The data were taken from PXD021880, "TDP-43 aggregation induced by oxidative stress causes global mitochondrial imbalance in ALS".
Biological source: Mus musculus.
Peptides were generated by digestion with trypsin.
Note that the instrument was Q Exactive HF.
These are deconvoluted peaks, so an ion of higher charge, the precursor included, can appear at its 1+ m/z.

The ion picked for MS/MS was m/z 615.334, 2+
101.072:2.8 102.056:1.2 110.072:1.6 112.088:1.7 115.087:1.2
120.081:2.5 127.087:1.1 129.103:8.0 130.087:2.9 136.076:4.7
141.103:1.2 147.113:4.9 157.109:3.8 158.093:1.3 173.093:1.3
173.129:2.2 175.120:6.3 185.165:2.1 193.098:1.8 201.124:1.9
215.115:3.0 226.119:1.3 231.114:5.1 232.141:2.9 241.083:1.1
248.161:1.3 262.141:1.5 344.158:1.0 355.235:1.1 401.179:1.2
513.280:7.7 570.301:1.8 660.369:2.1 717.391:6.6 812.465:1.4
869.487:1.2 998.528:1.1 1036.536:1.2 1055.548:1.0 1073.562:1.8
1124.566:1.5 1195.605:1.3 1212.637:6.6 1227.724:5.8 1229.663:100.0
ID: RQLDSIVGE[Carbamidomethyl]R
Certainty: doubtful
Neutral mass: 1228.653 Da
Fragment assignments: immonium Q at 101.072, immonium R-NH3 at 112.088, y1-H2O at 157.109, y1-NH3 at 158.093, y1 at 175.120, y2-NH3 at 344.158, y3-NH3 at 401.179, b4 at 513.280, y6 at 717.391, b7 at 812.465, b8 at 869.487, b9 at 1055.548, y9 at 1073.562, precursor at 1229.663